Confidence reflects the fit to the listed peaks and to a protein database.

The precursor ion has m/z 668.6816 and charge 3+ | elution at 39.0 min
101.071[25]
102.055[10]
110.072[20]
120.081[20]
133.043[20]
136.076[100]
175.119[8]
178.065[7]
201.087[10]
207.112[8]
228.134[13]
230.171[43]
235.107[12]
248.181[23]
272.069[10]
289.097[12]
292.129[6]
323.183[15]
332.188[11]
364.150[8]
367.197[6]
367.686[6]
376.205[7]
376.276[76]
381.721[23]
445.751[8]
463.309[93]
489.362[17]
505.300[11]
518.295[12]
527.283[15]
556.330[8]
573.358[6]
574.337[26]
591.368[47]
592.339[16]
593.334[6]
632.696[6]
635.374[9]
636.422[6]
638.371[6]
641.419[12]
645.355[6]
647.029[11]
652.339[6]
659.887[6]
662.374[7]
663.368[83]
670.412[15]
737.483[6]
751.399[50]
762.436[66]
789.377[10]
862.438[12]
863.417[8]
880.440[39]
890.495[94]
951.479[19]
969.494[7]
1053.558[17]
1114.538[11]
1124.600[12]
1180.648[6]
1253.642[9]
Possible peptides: {"(tmt)-FQSAVQYAEC(cam)QSK(tmt)": "99%"}
Error: +2.1 ppm
Protein: Beta-mannosidase (Manba, Q4FZV0)
Protein positions: 144-156
Taxon: Rattus norvegicus
Precursor neutral mass: 2003.023 Da
Order taken from the database: F1-Q2, S3-A4
Peak assignments:
* 136.076 = immonium Y
* 890.495 = b6+
* 463.309 = y2+
* 663.368 = b4+
* 376.276 = y1+
* 762.436 = b5+
* 751.399 = y4+
* 591.368 = y3+
* 230.171 = cleaved tag
* 880.440 = y5+
* 574.337 = y3-NH3+
* 101.071 = immonium Q
* 120.081 = immonium F
* 133.043 = immonium C(cam)
* 951.479 = y6+
* 1053.558 = b7+
* 228.134 = internal-VQ
* 1124.600 = b8+
* 289.097 = internal-C(cam)Q
* 862.438 = y5-H2O+
* 235.107 = internal-YA
* 1114.538 = y7+
* 505.300 = b2+
* 201.087 = internal-AE
* 102.055 = immonium E
* 1253.642 = b9+
* 635.374 = a4+
* 207.112 = internal-YA-CO
* 364.150 = internal-YAE
* 863.417 = y5-NH3+
* 376.205 = y4++
* 367.686 = y4-NH3++
* 645.355 = b4-H2O+
* 367.197 = y4-H2O++
* 573.358 = y3-H2O+
* 292.129 = internal-QY

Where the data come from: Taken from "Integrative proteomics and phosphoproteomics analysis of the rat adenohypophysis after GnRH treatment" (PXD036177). The sample under study is from Rattus norvegicus. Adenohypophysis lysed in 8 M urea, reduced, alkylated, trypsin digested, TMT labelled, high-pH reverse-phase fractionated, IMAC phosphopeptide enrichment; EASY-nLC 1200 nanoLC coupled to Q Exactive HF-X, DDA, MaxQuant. Sample conditions: material: adenohypophysis; multiplexed conditions: negative control and GnRH (gonadorelin) treated. Protein digestion was performed with trypsin. The spectra were recorded with HCD fragmentation.